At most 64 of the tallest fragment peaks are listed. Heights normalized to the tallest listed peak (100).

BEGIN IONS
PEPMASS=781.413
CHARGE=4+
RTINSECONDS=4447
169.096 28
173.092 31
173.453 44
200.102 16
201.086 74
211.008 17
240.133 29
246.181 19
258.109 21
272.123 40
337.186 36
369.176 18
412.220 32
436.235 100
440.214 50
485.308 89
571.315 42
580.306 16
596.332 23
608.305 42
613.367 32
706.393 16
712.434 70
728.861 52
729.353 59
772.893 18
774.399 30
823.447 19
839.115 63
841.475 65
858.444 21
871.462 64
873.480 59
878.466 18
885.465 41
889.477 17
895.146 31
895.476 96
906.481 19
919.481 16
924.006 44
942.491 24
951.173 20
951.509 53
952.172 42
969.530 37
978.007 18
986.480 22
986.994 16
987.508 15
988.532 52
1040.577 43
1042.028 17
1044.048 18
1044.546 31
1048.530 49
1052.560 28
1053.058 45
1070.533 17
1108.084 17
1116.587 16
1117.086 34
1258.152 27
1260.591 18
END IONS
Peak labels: y25 3+ M+1 = 895.476, y5 = 485.308, b2 = 201.086, y7 = 712.434, y8 = 841.475, y23 3+ = 839.115, y16 2+ = 873.480, y27 3+ M+1 = 951.509, y18 2+ = 988.532, b5 = 440.214, y19 2+ M+1 = 1053.058, y17 2+ = 924.006, y10 = 1040.577, b7 = 608.305, b3 = 272.123, y9 = 969.530, int. APAP = 337.186, y20 2+ M+1 = 1117.086, y6 = 613.367, a5 = 412.220, y25 3+ = 895.146, y19-NH3 2+ M+1 = 1044.546, a2 = 173.092, int. APA = 240.133, int. AP = 169.096, y19 2+ = 1052.560, y23 2+ = 1258.152, y6-NH3 = 596.332, int. QE = 258.109, y27 3+ = 951.173, y2 = 246.181, y19-NH3 2+ = 1044.048, b19 2+ = 978.007, b4 = 369.176, b20 2+ = 1042.028, y20-NH3 2+ = 1108.084, y20 2+ = 1116.587, int. QA = 200.102, a7 = 580.306
Top candidate: AEAPAPAPSVQQETPRPQVQAQEVQPAAVK
Reliability: 99%
Next best: nothing close
Explained intensity: 65% | Protein match: Translation initiation factor IF-2 (infB, A0ABV2G4P3) | Protein positions: 148-177 | Species: Enterocloster citroniae

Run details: Conditions of this sample: material: cell lysate; treatment: vehicle (DMSO); time: 4 h. Proteolysis: trypsin. These spectra were measured on Orbitrap Fusion.